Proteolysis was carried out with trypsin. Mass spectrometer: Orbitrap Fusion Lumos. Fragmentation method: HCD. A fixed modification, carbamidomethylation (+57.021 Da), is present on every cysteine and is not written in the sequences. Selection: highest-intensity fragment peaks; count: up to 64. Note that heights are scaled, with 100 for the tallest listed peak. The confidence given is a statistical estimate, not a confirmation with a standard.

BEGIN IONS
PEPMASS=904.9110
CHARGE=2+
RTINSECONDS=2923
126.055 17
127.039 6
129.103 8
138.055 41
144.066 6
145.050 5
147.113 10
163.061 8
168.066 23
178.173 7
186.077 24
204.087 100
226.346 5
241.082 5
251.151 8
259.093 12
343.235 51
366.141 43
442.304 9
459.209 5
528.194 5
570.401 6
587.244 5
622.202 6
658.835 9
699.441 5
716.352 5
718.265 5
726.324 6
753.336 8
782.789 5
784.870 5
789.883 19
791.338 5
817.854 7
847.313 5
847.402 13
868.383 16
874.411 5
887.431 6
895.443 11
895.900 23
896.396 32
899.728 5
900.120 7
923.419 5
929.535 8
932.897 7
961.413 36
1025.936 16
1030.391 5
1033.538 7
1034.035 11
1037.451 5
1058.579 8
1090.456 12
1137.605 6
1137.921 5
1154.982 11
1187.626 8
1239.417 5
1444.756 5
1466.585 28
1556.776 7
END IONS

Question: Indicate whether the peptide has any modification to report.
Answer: None to report.

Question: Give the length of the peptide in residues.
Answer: 15 residues in total.

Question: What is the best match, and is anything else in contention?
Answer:
  DDFDEEETEEKVPVK (0.99)

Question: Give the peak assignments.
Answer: 129.103 = y1-H2O; 147.113 = y1; 343.235 = y3; 442.304 = y4; 570.401 = y5; 622.202 = b5; 658.835 = y11²⁺; 699.441 = y6; 716.352 = y12²⁺; 789.883 = y13²⁺; 847.402 = y14²⁺; 895.900 = precursor-H2O²⁺; 896.396 = precursor-NH3²⁺; 929.535 = y8; 1058.579 = y9; 1187.626 = y10; 1239.417 = b10; 1466.585 = b12